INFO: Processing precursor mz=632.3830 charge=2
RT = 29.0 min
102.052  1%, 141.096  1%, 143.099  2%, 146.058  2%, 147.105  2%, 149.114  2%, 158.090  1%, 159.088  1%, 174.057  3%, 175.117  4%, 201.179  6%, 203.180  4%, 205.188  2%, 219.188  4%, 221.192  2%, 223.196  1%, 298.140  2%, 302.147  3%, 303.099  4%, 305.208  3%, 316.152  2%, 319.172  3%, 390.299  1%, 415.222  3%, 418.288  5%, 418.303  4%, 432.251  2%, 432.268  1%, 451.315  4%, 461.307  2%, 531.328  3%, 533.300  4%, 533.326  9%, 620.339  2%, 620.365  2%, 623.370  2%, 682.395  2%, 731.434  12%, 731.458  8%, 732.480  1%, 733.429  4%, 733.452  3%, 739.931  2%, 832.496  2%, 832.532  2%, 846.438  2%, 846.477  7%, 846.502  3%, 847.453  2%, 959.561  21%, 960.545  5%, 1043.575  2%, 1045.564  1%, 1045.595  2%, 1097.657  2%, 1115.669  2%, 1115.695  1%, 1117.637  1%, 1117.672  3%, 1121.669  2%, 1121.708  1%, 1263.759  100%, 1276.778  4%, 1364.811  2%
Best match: (+304.21)-LDSIVLGSR - 0.99
Modifications: an iTRAQ 8-plex tag on the N-terminus
Theoretical neutral mass: 1262.7501 Da
Precursor mass error: +1.1 ppm
Intensity explained: 56%
Bond coverage: 7 of 8
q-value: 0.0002
Labelled peaks: precursor+ at 1263.759 | y7+ at 731.434 | b2+ at 533.326 | y8+ at 846.477 | y1+ at 175.117 | b4+ at 733.429 | b1+ at 418.303 | y4-NH3+ at 415.222 | y5+ at 531.328 | y3+ at 319.172 | y3-NH3+ at 302.147 | int. DSI at 316.152 | y4+ at 432.251 | b3+ at 620.365 | b5+ at 832.496 | precursor-H2O++ at 623.370 | int. DSI-H2O at 298.140 | y1-NH3+ at 158.090 | a1+ at 390.299

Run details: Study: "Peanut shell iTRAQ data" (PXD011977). The sample was obtained from Arachis hypogaea. Conditions of this sample: run type: fraction series; material: shell; extract: high-pH reversed-phase peptide fraction; itraq channels: mixed treatment conditions. The protease used was trypsin. The mass spectrometer was TripleTOF 5600.